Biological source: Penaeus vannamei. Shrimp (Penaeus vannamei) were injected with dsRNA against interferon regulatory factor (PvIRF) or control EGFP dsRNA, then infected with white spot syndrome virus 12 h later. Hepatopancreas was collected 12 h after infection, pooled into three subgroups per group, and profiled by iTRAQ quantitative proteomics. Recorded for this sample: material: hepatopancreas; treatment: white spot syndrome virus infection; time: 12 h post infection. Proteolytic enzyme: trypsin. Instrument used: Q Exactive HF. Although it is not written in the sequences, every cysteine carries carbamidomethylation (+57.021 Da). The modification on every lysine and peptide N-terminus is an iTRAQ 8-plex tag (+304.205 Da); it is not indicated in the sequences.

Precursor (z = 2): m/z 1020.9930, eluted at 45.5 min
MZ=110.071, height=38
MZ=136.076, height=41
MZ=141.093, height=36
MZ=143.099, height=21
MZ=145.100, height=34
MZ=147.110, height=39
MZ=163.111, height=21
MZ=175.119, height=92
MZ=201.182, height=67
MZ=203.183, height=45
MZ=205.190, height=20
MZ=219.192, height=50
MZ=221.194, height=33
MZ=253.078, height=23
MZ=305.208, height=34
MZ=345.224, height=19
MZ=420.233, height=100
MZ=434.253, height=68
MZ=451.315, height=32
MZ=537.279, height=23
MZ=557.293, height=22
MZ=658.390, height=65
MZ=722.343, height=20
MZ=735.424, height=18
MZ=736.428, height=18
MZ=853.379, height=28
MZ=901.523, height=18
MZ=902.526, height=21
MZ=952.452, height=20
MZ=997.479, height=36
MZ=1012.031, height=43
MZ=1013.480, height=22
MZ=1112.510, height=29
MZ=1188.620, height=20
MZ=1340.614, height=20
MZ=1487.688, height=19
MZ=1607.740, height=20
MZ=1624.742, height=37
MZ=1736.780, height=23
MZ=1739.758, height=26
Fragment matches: 175.119 y1; 434.253 b1; 658.390 y6; 722.343 b4; 853.379 b5; 952.452 b6; 1188.620 y11; 1607.740 y15
Assignment: EGCAMVQMGDALAVER, fairly confident, 90%
Modifications: only the fixed ones | Elemental formula: C76[13C]7H141N24[15N]O28S3 | Theoretical neutral mass: 2039.9745 Da | Matched intensity: 24% | Backbone bonds with an ion: 6 of 15 | Source protein: Heterogeneous nuclear ribonucleoprotein L (C7M84_017022, A0A3R7PFQ9) | Residues: 117-132 | Taxon: Penaeus vannamei | Order not fixed by the main ion series: G2-A4, Q7-D10, A11-E15